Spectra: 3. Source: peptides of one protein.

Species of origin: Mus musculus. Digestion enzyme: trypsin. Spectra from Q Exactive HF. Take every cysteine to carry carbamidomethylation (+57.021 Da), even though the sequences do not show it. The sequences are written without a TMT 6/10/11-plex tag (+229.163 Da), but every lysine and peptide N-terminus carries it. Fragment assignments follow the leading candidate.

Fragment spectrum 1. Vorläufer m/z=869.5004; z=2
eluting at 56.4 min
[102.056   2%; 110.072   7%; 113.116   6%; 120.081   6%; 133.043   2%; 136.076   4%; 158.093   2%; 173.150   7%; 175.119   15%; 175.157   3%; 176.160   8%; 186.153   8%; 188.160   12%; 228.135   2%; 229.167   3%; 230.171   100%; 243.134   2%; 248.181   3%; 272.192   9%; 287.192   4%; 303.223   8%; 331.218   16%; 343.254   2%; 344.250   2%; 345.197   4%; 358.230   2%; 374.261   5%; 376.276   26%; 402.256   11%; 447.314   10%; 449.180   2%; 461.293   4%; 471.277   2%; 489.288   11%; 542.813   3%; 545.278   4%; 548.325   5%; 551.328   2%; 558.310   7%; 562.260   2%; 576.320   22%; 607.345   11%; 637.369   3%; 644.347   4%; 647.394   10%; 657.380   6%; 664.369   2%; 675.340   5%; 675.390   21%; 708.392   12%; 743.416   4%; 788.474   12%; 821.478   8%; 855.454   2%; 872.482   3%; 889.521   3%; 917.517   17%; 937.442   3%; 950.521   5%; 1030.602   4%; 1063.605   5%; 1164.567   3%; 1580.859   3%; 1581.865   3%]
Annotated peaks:
  376.276 y1+ +K
  447.314 y2+ +A
  607.345 y3+ +C
  708.392 y4+ +T
  821.478 y5+ +L
  950.521 y6+ +E
  1063.605 y7+ +I
  331.218 b1+ +T
  402.256 b2+ +A
  489.288 b3+ +S
  576.320 b4+ +S
  675.390 b5+ +V
  788.474 b6+ +I
  917.517 b7+ +E
  1030.602 b8+ +L
  471.277 b3-H2O+
  558.310 b4-H2O+
  657.380 b5-H2O+
  303.223 a1+
  374.261 a2+
  461.293 a3+
  548.325 a4+
  647.394 a5+
  889.521 a7+
  243.134 int(IE)
  102.056 E immonium
  133.043 C(cam) immonium
  230.171 cleaved tag
Proposed peptides:
* TASSVIELTCAK: secure

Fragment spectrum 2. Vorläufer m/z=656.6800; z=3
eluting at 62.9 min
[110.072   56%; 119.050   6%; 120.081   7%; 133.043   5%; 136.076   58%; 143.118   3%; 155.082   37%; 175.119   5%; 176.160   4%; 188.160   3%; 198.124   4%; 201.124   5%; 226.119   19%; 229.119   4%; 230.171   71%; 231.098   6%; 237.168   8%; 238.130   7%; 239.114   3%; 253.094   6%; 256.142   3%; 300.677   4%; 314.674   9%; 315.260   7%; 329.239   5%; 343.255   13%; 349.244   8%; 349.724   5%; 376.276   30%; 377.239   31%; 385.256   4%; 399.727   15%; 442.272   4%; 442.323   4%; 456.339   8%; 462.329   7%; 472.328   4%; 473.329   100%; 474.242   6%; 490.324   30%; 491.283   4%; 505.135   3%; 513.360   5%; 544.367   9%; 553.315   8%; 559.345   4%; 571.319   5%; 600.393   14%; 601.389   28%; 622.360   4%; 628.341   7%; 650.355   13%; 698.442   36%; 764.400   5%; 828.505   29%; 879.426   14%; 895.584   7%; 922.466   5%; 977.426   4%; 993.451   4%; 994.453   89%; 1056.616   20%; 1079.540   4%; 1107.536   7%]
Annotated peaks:
  376.276 y1+ +K
  473.329 y2+ +P
  237.168 y2++
  544.367 y3+ +A
  601.389 y4+ +G
  698.442 y5+ +P
  349.724 y5++
  377.239 b1+ +F
  490.324 b2+ +I
  650.355 b3+ +C
  764.400 b4+ +N
  879.426 b5+ +D
  994.453 b6+ +D
  1107.536 b7+ +I
  977.426 b6-NH3+
  349.244 a1+
  462.329 a2+
  622.360 a3+
  1079.540 a7+
  155.082 int(PG)
  201.124 int(DI-CO)
  226.119 int(PGA)
  229.119 int(DI)
  505.135 int(CNDD)
  120.081 F immonium
  133.043 C(cam) immonium
  136.076 Y immonium
  230.171 cleaved tag
Proposed peptides:
* FICNDDIYPGAPK: probable

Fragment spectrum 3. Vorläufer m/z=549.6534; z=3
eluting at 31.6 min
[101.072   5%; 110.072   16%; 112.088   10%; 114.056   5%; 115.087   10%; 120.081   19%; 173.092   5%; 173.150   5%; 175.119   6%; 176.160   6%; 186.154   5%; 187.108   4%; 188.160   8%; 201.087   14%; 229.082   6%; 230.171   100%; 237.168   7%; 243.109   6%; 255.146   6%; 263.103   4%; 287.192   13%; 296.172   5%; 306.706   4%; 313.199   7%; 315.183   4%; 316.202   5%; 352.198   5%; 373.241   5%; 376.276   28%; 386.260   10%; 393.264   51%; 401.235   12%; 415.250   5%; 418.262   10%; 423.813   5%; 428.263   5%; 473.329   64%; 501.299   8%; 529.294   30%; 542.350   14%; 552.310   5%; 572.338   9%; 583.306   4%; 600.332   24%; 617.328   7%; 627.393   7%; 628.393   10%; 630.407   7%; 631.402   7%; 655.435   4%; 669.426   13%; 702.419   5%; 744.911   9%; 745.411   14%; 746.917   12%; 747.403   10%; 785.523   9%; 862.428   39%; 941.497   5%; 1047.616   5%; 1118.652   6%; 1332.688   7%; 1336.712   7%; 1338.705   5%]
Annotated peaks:
  376.276 y1+ +K
  473.329 y2+ +P
  237.168 y2++
  785.523 y5+ +VGR
  393.264 y5++
  1047.616 y7+ +FD
  1118.652 y8+ +A
  287.192 b1+ +G
  401.235 b2+ +N
  529.294 b3+ +Q
  600.332 b4+ +A
  747.403 b5+ +F
  862.428 b6+ +D
  306.706 y3-NH3++
  669.426 y4-NH3+
  583.306 b4-NH3+
  373.241 a2+
  501.299 a3+
  572.338 a4+
  243.109 int(NQ)
  263.103 int(FD)
  313.199 int(VGR)
  101.072 Q immonium
  112.088 R-NH3 immonium
  120.081 F immonium
  230.171 cleaved tag
Proposed peptides:
* GNQAFDVGRPK: secure

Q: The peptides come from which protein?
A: Cation-independent mannose-6-phosphate receptor (Igf2r, Q07113).